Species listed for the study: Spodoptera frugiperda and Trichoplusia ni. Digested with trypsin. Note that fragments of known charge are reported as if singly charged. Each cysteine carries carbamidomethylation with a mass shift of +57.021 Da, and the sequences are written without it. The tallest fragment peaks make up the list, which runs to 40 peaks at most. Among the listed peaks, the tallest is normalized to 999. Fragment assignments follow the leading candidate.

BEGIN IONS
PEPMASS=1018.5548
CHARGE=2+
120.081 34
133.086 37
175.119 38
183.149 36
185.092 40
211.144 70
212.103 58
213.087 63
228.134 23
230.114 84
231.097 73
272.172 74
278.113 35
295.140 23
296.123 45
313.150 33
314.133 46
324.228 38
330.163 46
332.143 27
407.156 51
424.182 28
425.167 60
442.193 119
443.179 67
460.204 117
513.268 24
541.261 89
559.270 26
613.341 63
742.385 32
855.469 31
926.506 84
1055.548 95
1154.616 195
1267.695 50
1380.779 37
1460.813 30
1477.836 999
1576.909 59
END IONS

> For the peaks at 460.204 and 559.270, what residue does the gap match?
That is a gap of 99.066, so it matches valine (V) (residue mass 99.068).

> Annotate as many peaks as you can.
175.119: y1; 183.149: internal-PL-CO; 211.144: internal-PL; 212.103: b2-H2O; 213.087: b2-NH3; 228.134: internal-NL; 230.114: b2; 231.097: internal-TE; 272.172: y2; 313.150: b3-H2O; 314.133: b3-NH3; 324.228: internal-PLI; 332.143: internal-TTE; 442.193: b4-H2O; 443.179: b4-NH3; 460.204: b4; 541.261: b5-H2O; 559.270: b5; 613.341: y5; 742.385: y6; 855.469: y7; 926.506: y8; 1055.548: y9; 1154.616: y10; 1267.695: y11; 1380.779: y12; 1460.813: y13-NH3; 1477.836: y13; 1576.909: y14

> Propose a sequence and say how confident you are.
QTTEVPLIVEALENNLPR
Conf.: 0.99
Could also be: none

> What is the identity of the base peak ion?
The peak at m/z 1477.836 is the ion y13, which here means the last 13 residues (PLIVEALENNLPR), charge 1+.

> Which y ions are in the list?
y1, y2, y5, y6, y7, y8, y9, y10, y11, y12, y13 and y14.

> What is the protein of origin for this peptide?
Huntingtin (LOC118270753, A0A9R0DVC5, Spodoptera frugiperda), residues 150 to 167 (other genes whose proteins hold it: 1).